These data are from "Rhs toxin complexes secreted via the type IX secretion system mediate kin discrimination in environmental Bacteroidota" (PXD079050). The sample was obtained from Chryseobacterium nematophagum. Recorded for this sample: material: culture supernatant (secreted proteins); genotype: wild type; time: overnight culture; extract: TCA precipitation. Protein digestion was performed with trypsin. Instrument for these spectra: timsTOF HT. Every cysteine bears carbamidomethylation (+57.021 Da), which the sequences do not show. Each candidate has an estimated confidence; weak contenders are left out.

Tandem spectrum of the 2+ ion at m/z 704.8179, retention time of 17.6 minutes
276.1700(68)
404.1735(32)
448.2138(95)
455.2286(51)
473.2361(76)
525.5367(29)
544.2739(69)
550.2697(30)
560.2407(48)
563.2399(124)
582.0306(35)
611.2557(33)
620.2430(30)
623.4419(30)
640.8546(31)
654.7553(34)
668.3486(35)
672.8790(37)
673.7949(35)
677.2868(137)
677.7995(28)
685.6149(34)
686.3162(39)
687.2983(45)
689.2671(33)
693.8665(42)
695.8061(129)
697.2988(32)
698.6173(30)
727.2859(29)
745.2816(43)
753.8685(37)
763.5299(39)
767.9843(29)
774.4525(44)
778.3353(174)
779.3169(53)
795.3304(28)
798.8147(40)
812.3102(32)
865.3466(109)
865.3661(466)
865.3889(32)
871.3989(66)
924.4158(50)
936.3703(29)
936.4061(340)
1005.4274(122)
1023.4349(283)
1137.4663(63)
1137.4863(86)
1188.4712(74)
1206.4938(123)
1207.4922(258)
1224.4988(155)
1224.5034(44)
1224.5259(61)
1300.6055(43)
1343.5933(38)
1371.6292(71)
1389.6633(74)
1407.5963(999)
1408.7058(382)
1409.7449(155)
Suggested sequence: ALSNSASTNDGDTR 99%
Mods: none; Molecular formula: C53H89N19O26; Precursor neutral mass: 1407.621 Da; Stretches of unproven order: A1-L2, G11-D12, T13-R14
Explained peaks:
276.1700 → y2
448.2138 → y4
455.2286 → b5-H2O
473.2361 → b5
544.2739 → b6
560.2407 → y11-H2O^2
563.2399 → y5
677.2868 → y6
695.8061 → precursor-H2O^2
778.3353 → y7
865.3661 → y8
936.4061 → y9
1005.4274 → y10-H2O
1023.4349 → y10
1137.4863 → y11
1206.4938 → y12-H2O
1207.4922 → y12-NH3
1224.5034 → y12